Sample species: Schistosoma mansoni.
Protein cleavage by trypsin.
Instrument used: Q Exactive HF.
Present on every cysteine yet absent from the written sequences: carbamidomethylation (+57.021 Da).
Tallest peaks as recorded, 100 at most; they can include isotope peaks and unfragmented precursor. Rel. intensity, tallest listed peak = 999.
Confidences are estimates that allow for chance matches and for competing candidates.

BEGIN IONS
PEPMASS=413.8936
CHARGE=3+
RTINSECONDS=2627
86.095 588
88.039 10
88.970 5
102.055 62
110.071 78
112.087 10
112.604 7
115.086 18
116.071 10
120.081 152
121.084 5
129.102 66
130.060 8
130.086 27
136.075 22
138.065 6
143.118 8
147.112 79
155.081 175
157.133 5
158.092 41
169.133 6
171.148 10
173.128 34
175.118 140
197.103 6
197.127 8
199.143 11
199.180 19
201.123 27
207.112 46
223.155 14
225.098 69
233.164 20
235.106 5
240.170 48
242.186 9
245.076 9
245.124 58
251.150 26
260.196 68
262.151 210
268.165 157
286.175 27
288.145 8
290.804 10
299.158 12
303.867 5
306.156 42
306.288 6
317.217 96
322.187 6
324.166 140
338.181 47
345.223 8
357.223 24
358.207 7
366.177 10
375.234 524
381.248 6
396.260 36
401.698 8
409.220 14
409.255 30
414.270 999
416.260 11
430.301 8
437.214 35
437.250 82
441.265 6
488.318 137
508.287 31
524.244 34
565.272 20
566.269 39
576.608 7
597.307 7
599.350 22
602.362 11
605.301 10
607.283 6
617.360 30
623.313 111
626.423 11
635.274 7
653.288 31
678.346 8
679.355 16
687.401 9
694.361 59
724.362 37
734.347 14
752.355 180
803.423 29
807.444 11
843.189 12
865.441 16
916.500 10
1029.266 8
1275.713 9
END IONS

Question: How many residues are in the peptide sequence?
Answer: Peptide length = 11 residues.

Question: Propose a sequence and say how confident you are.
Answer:
1) VSHIADELLSR - almost certain

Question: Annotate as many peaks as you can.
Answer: y1 at 175.118, y2 at 262.151, y3 at 375.234, y4 at 488.318, y5 at 617.360, y7 at 803.423, y8 at 916.500, b3 at 324.166, b4 at 437.250, b5 at 508.287, b6 at 623.313, b7 at 752.355, b8 at 865.441, y1-NH3 at 158.092, y2-NH3 at 245.124, y3-H2O at 357.223, y3-NH3 at 358.207, y5-H2O at 599.350, b3-H2O at 306.156, b6-H2O at 605.301, b7-H2O at 734.347, a4 at 409.255, a7 at 724.362, LS-CO internal at 173.128, SH-CO internal at 197.103, LS internal at 201.123, HI-CO internal at 223.155, SH internal at 225.098, DE internal at 245.076, HI internal at 251.150, HIA internal at 322.187, SHI internal at 338.181, SHIA internal at 409.220, HIAD internal at 437.214, imm(L/I) at 86.095, imm(D) at 88.039, imm(E) at 102.055, imm(H) at 110.071, imm(R-NH3) at 112.087

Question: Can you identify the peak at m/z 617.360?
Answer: The annotation at m/z 617.360 is y5, which stands for the last 5 residues (ELLSR), charge 1+.

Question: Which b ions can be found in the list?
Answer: b3, b4, b5, b6, b7 and b8.

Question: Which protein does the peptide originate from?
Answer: Putative nascent polypeptide associated complex alpha subunit (Nac alpha) (G4VGM8), residues 40 to 50.